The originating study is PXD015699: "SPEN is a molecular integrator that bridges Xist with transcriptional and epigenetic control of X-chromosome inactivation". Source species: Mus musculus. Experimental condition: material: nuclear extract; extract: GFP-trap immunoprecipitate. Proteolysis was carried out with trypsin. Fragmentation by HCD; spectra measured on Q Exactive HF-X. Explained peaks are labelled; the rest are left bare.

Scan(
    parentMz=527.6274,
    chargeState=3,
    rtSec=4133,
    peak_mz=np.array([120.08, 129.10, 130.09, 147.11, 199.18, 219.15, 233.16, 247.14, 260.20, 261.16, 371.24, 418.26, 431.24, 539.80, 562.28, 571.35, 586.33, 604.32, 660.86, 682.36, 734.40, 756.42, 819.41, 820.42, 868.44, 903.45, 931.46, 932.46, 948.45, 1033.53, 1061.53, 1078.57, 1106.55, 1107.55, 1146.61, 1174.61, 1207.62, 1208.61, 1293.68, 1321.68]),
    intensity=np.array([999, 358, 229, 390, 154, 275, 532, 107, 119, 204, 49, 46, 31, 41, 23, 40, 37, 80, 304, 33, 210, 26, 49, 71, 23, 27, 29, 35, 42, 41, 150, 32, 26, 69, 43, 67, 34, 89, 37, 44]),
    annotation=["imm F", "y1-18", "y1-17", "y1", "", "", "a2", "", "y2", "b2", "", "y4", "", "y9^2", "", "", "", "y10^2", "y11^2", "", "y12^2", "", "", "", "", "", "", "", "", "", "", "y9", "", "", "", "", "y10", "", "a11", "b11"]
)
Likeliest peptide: IFLEFERVESAIK, almost certain
Modifications: none
Formula: C74H117N17O21
Calculated mass: 1579.8610 Da
Error: -0.4 ppm
Explained intensity: 70%
Source protein: Splicing factor 45 (Rbm17, Q8JZX4)
Species: Mus musculus
Observed mass: 1579.860 Da